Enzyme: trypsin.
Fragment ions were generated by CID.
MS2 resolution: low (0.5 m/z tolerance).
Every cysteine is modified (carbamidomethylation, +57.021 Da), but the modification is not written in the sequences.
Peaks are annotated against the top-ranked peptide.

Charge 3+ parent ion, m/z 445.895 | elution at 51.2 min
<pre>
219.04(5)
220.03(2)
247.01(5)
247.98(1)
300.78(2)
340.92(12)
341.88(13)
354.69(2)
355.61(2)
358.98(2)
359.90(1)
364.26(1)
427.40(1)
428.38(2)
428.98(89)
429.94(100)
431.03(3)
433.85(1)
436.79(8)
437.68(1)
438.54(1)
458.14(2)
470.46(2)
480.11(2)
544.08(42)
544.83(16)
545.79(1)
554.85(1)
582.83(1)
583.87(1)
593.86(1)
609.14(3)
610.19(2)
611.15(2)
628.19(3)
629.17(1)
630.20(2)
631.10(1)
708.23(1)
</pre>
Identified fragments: no assignments
Putative IDs: none found
Neutral mass: 1334.663 Da